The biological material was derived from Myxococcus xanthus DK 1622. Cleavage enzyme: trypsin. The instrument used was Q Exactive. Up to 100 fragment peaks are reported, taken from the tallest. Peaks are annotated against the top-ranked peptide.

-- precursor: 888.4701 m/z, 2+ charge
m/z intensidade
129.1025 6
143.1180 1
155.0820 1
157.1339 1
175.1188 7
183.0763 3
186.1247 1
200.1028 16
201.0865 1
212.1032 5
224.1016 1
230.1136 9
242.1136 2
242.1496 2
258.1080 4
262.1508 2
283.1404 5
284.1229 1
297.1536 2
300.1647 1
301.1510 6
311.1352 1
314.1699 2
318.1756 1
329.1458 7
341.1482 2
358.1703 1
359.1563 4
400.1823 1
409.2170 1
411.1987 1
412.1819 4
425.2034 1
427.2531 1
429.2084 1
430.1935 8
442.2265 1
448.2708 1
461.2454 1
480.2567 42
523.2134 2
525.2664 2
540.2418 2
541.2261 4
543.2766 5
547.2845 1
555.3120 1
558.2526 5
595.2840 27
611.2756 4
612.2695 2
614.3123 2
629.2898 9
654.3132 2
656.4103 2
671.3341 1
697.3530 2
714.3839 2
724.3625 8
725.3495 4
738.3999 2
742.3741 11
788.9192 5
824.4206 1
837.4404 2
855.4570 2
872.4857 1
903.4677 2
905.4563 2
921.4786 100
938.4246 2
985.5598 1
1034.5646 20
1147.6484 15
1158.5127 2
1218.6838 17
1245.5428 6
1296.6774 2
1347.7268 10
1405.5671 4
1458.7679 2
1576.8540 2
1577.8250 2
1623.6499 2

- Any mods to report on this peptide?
  Modifications to report: none.

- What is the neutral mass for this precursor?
  In daltons, 1774.926, from (m/z − 1.00728) × 2.

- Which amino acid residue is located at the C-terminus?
  R, arginine.

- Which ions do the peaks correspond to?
  y1 +R 175.1188 | y2 +S 262.1508 | y3 +F 409.2170 | y4 +A 480.2567 | y5 +D 595.2840 | y7 +TK 824.4206 | y8 +P 921.4786 | y8++ 461.2454 | y9 +I 1034.5646 | y10 +L 1147.6484 | y11 +A 1218.6838 | y12 +E 1347.7268 | y13++ +Q 738.3999 | y14++ +T 788.9192 | b2 +AQ 200.1028 | b3 +T 301.1510 | b4 +Q 429.2084 | b5 +E 558.2526 | b6 +A 629.2898 | b7 +L 742.3741 | b8 +I 855.4570 | b12 1296.6774 | y8-H2O 903.4677 | y13-NH3 1458.7679 | b2-NH3 183.0763 | b3-H2O 283.1404 | b3-NH3 284.1229 | b4-H2O 411.1987 | b4-NH3 412.1819 | b5-H2O 540.2418 | b5-NH3 541.2261 | b6-H2O 611.2756 | b7-H2O 724.3625 | b7-NH3 725.3495 | b8-H2O 837.4404 | int(EA) 201.0865 | int(QT-H2O) 212.1032 | int(QT) 230.1136 | int(QE) 258.1080 | int(QEA-H2O) 311.1352 | int(EAL) 314.1699 | int(QEA) 329.1458 | int(TQE-H2O) 341.1482 | int(QTQ) 358.1703 | int(TQE) 359.1563 | int(EALI) 427.2531 | int(TQEA) 430.1935 | int(QEAL) 442.2265

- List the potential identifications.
  AQTQEALIPTKDAFSR [secure, 99%]

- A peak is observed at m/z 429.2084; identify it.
  The signal at m/z 429.2084 corresponds to b4, namely the first 4 residues (AQTQ), charge 1+.

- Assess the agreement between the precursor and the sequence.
  Since the calculated m/z is 888.4680, the error works out to +2.4 ppm.